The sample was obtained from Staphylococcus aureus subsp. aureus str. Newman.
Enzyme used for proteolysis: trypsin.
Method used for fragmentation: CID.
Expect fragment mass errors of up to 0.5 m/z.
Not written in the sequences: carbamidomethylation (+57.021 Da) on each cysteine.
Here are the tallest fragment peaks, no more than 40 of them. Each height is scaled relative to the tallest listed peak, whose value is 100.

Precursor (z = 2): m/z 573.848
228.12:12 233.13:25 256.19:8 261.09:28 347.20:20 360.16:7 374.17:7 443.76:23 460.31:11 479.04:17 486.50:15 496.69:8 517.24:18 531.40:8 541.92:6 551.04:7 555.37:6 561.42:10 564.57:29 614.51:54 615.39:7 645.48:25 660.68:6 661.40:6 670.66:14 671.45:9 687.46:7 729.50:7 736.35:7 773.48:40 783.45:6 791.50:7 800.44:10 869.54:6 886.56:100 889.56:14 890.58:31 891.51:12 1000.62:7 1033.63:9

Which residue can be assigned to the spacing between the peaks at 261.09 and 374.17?
The spacing of 113.08 matches leucine or isoleucine (L/I), whose residue mass is 113.08.

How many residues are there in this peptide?
The peptide has 10 residues.

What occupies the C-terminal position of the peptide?
Lysine, written K.

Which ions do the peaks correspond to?
y3 347.20, y4 460.31, y5 531.40, y6 645.48, y7 773.48, y8 886.56, y8^2+ 443.76, y9 1033.63, y9^2+ 517.24, b2 261.09, b3 374.17, b6 687.46, b7 800.44, b9 1000.62, y2-H2O 228.12, y8-NH3 869.54, b7-NH3 783.45, a2 233.13

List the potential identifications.
#1 IFLQNAITVK (confidence 99%)

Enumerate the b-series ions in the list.
b2, b3, b6, b7 and b9.

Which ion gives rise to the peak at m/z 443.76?
The signal at m/z 443.76 is annotated y8^2+: the last 8 residues (LQNAITVK), charge 2+.